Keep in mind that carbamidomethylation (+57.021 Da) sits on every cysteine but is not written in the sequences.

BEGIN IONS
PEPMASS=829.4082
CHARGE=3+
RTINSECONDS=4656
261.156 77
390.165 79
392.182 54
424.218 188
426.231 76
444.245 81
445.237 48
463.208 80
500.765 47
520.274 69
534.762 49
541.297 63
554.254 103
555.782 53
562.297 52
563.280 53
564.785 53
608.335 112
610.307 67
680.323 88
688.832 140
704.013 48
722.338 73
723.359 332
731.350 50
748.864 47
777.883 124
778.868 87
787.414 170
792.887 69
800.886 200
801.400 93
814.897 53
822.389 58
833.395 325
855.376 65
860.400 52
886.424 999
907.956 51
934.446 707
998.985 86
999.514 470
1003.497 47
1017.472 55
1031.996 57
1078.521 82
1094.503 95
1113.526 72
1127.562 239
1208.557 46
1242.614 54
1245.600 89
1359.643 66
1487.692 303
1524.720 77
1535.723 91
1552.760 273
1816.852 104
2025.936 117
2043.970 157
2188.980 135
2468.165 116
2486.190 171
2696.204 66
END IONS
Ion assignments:
  261.156 y2
  390.165 internal PEY
  392.182 internal LYD
  424.218 y3
  426.231 b4-H2O
  444.245 b4
  520.274 y4-NH3
  541.297 b5
  554.254 internal PDVNQ
  555.782 y9-NH3++
  608.335 y5
  680.323 b12++
  723.359 y6
  800.886 b14++
  833.395 b7
  886.424 y7
  934.446 b8
  999.514 y8
  1031.996 b18++
  1078.521 y18++
  1113.526 b19++
  1127.562 y9
  1245.600 b11
  1359.643 b12
  1487.692 b13
  1535.723 y13-NH3
  1552.760 y13
  1816.852 y15
  2025.936 y17-NH3
  2486.190 parent
What it could be: {"SDKLPEYTPDVNQLYDALYNK": "confident, 99%"}
Modifications: none
Molecular formula: C112H168N26O38
Calculated monoisotopic mass: 2485.2013 Da
Precursor error: +0.6 ppm
Share of listed intensity explained: 69%
Backbone bonds with an ion: 14 of 20
Source protein: Glycerophosphodiester phosphodiesterase, periplasmic (glpQ, P09394)
Protein positions: 317-337
Protein's organism: Escherichia coli
Residues whose order the peaks leave open: S1-K3, P9-V11, A17-L18, N20-K21

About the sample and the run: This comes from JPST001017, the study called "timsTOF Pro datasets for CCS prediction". organism=Escherichia coli. Tryptic digest of E. coli proteins, SCX StageTip fractionation, LC-MS/MS on timsTOF Pro with trapped ion mobility. Recorded for this sample: run type: fraction series; extract: tryptic digest, SCX StageTip fractionation; fraction: SCX fraction 1. Protease used: trypsin. Recorded on timsTOF Pro.